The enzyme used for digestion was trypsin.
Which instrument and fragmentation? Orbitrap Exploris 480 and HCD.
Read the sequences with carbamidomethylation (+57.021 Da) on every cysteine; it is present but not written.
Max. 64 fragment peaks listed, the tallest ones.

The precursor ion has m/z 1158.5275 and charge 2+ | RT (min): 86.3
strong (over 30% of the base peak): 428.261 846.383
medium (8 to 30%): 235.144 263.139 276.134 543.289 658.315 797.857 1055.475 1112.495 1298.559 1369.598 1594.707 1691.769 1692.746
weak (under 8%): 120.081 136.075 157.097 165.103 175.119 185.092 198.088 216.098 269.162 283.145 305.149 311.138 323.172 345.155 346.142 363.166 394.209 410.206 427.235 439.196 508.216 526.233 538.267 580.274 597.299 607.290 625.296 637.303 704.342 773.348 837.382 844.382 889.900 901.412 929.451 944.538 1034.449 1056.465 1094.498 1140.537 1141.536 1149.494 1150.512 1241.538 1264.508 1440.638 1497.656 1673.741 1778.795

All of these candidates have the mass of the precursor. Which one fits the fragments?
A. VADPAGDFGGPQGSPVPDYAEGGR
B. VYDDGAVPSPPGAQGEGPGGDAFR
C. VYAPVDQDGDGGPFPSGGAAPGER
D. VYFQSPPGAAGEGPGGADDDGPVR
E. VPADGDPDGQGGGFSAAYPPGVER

D. Matched b and y ions per candidate: 3 for A, 3 for B, 2 for C, 23 for D and 1 for E.

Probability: 99%
Peaks accounted for: 120.081 [immonium F], 136.075 [immonium Y], 157.097 [int(SP-CO)], 175.119 [y1], 185.092 [int(SP)], 198.088 [int(QS-H2O)], 216.098 [int(QS)], 235.144 [a2], 263.139 [b2], 276.134 [int(FQ)], 283.145 [int(YF-CO)], 311.138 [int(YF)], 323.172 [int(PPGA)], 345.155 [int(FQS-H2O)], 363.166 [int(FQS)], 394.209 [int(PPGAA)], 410.206 [b3], 428.261 [y4], 439.196 [int(YFQ)], 538.267 [b4], 543.289 [y5], 597.299 [a5], 607.290 [b5-H2O], 625.296 [b5], 658.315 [y6], 704.342 [b6-H2O], 773.348 [y7], 797.857 [y18++], 837.382 [y19-H2O++], 844.382 [y8], 846.383 [y19++], 889.900 [y20++], 929.451 [b9-H2O], 1055.475 [y11], 1112.495 [y12], 1241.538 [y13], 1298.559 [y14], 1369.598 [y15], 1440.638 [y16], 1497.656 [y17], 1594.707 [y18], 1673.741 [y19-H2O], 1691.769 [y19], 1778.795 [y20]